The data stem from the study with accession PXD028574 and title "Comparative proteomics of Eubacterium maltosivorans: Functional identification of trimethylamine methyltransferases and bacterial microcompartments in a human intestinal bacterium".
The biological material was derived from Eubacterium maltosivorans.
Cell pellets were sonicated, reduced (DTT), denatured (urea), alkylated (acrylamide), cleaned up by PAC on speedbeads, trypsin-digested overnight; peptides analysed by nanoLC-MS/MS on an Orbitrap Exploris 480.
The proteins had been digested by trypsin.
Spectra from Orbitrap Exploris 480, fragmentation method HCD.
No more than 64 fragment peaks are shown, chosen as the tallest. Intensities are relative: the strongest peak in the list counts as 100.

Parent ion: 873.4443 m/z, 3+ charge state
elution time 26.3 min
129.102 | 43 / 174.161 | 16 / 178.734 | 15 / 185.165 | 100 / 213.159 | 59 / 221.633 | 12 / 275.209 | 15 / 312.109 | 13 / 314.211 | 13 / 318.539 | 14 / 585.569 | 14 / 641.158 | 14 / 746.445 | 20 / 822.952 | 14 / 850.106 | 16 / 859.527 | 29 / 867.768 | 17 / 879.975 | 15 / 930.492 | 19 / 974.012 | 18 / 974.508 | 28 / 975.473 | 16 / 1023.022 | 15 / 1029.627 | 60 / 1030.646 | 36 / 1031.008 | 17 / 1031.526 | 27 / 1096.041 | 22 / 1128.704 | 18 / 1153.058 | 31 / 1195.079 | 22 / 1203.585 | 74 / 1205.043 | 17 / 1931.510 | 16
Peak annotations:
275.209,y2 +KK
746.445,y6
859.527,y7 +I
1029.627,y9 +GI
1128.704,y10 +V
822.952,y15²⁺
879.975,y16²⁺ +N
930.492,y17²⁺ +T
974.012,y18²⁺ +S
1031.008,y19²⁺ +N
1153.058,y21²⁺ +DE
1203.585,y22²⁺ +T
213.159,b2 +VL
314.211,b3 +T
129.102,y1-H2O
1195.079,y22-NH3²⁺
185.165,a2
867.768,p-NH3³⁺
974.508,y18²⁺ 13C
Putative peptide: VLTDENSTNTGDNEVGIIDDLKKK
Chance of being right: 0.99
Calculated mass: 2617.3083 Da; Precursor mass error: +1.1 ppm; Explained intensity: 70%; Backbone bonds with an ion: 12 of 23; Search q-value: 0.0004